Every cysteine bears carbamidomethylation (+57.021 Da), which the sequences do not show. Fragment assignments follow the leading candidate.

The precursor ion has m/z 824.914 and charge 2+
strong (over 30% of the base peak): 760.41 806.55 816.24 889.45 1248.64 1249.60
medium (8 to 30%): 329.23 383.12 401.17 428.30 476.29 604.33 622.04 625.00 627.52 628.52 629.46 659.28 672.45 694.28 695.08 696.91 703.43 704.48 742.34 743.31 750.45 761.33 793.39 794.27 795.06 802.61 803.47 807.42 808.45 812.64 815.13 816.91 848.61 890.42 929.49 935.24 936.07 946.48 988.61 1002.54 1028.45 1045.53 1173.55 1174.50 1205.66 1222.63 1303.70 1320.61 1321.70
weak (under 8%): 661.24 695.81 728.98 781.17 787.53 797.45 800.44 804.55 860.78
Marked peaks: y3 at 329.23, y4 at 476.29, y5 at 604.33, y6 at 703.43, y7 at 889.45, y8 at 988.61, y10 at 1248.64, y10++ at 625.00, b5 at 401.17, b7 at 661.24, b8 at 760.41, b9 at 946.48, b10 at 1045.53, b11 at 1173.55, b12 at 1320.61, y14-H2O++ at 787.53, b5-H2O at 383.12, b8-H2O at 742.34, b9-NH3 at 929.49, b10-NH3 at 1028.45, b12-NH3 at 1303.70, parent-H2O++ at 816.24, y6 iso1 at 704.48, b8 iso1 at 761.33, y7 iso1 at 890.42, b11 iso1 at 1174.50, y10 iso1 at 1249.60, b12 iso1 at 1321.70
Best candidate: GGTNAPYVWVQFPGR - very strong, 99%
Calculated monoisotopic mass: 1647.8158 Da | Cleavages seen: 7 of 14 | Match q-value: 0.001 | Neutral mass: 1647.813 Da | Peptide ends: one end was not made by the enzyme | Residues the ladder does not order: G1-A5, P6-Y7, P13-R15

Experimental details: Sample species: Ceratopteris richardii. Proteins were proteolysed with trypsin. Which instrument? Orbitrap Fusion. Fragment masses are of low resolution, good to about 0.5 m/z.